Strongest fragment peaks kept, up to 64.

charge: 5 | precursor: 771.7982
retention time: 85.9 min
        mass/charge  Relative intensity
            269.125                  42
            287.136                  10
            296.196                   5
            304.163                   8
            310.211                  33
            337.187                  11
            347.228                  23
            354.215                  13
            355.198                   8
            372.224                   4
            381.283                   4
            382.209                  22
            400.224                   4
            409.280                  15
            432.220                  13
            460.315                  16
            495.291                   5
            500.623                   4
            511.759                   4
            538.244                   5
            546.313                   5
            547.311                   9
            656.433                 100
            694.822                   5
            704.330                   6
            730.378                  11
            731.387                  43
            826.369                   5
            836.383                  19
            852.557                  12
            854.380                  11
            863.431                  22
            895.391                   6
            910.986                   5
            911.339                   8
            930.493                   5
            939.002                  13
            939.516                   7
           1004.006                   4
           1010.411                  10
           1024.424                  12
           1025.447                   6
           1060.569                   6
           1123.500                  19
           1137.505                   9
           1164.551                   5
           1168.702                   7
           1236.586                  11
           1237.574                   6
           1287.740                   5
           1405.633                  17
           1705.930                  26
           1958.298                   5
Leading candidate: GGTAIITADHGNADEVITLEGNPMTAHTTNPVPVIVTK (confidence 60%)
Observed mass: 3853.955 Da
Ions assigned: 347.23 (y(3)), 460.32 (y(4)), 656.43 (y(6)), 852.56 (y(8)), 1168.70 (y(11)), 1705.93 (y(16)), 939.00 (y(18) 2+), 287.14 (b(4)), 400.22 (b(5)), 1287.74 (y(12)-H2O), 930.49 (y(18)-NH3 2+), 269.13 (b(4)-H2O), 382.21 (b(5)-H2O), 495.29 (b(6)-H2O), 1405.63 (b(15)-H2O), 372.22 (a(5)), 296.20 (VPV internal), 310.21 (PVI internal), 409.28 (VPVI internal), 538.24 (PMTAH internal)

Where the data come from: Sample from Priestia megaterium NBRC 15308 = ATCC 14581. Sample details: strain: NBRC 15308 (ATCC 14581). Cleaved with trypsin. The mass spectrometer used for acquisition was Q Exactive.